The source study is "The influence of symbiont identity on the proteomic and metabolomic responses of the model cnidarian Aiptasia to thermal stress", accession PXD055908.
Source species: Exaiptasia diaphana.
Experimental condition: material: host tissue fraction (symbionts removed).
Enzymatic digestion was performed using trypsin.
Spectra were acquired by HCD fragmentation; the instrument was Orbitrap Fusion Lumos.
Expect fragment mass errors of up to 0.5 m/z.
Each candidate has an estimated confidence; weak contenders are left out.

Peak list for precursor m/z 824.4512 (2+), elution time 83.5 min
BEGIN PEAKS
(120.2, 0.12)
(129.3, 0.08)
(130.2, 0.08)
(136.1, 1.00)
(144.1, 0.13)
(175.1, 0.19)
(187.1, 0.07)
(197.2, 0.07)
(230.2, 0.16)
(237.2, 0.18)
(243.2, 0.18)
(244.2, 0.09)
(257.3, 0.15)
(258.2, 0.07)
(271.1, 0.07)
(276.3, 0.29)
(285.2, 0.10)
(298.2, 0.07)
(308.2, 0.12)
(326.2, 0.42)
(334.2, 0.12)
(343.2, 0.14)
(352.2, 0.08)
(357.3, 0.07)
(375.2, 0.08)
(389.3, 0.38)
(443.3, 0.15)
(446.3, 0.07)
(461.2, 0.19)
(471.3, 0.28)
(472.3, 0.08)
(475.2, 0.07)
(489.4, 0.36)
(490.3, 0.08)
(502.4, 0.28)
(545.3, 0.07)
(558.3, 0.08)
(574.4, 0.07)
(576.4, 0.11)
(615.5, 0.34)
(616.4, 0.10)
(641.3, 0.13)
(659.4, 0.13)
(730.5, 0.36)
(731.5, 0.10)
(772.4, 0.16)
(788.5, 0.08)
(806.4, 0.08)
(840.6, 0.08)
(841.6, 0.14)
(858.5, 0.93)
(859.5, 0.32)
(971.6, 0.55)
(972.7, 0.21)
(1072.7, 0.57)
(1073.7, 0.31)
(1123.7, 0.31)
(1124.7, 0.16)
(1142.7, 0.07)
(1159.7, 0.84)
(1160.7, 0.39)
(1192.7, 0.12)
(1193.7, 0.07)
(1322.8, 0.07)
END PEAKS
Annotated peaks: y1+ +R = 175.1, y2+ +T = 276.3, y3+ +L = 389.3, y4+ +L = 502.4, y5+ +L = 615.5, y6+ +D = 730.5, y7+ +Q = 858.5, y8+ +I = 971.6, y9+ +T = 1072.7, y10+ +S = 1159.7, y11+ +Y = 1322.8, b3+ +(pyro)-QIT = 326.2, b4+ +Y = 489.4, b5+ +S = 576.4, y7-H2O+ = 840.6, y7-NH3+ = 841.6, y10-NH3+ = 1142.7, b3-H2O+ = 308.2, b4-H2O+ = 471.3, b5-H2O+ = 558.3, b6-H2O+ = 659.4, b7-H2O+ = 772.4, a2+ = 197.2, a3+ = 298.2, a4+ = 461.2, immonium Y = 136.1, b4+ iso1 = 490.3, y5+ iso1 = 616.4, y6+ iso1 = 731.5, y7+ iso1 = 859.5, y8+ iso1 = 972.7, y9+ iso1 = 1073.7, y10+ iso1 = 1160.7
Putative peptide: (pyro)-QITYSTIQDLLLTR
P(correct): 99%
Mods: cyclisation to pyroglutamate on the N-terminus | Formula: C74H122N18O24 | Calculated monoisotopic mass: 1646.8879 Da | Mass error: -0.1 ppm | Share of listed intensity explained: 74% | Bonds covered: 11 of 13 | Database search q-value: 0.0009 | Neutral mass: 1646.888 Da